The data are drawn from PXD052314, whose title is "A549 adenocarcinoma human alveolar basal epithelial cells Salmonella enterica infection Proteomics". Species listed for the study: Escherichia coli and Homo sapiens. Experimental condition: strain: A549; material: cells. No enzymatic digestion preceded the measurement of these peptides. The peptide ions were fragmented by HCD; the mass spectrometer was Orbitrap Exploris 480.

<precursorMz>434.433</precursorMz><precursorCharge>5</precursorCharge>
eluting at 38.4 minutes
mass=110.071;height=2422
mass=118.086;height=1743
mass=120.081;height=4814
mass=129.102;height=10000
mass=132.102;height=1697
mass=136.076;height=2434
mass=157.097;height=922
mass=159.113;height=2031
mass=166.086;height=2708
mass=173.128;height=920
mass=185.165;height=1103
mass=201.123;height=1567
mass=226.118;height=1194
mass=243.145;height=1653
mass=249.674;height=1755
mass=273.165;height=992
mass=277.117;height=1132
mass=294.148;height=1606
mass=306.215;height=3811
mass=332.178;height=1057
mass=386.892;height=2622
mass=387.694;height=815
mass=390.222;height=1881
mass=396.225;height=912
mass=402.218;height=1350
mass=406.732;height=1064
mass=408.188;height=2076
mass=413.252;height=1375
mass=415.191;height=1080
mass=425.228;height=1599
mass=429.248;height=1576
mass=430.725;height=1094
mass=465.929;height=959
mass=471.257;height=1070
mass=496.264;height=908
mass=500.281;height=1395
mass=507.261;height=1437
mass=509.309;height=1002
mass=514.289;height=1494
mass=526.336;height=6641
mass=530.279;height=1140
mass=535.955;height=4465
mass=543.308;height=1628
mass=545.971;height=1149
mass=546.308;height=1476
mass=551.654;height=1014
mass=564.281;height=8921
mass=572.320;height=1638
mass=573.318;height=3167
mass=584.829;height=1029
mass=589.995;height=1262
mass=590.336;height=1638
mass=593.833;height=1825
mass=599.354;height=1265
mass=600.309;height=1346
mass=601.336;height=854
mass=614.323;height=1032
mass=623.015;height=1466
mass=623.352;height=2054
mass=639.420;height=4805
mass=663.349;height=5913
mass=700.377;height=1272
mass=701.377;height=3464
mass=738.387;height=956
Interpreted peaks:
imm(H): 110.071
y1: 118.086
imm(F): 120.081
y6++: 387.694
b7++: 406.732
b3: 415.191
b8++: 471.257
b5: 600.309
y10++: 614.323
Putative peptide: REEGKVIEPLKDFHKDEV (90%)
PTMs: none
Explained intensity: 12%
Protein match: GMP synthase [glutamine-hydrolyzing] (GMPS, P49915)
Neutral mass: 2167.129 Da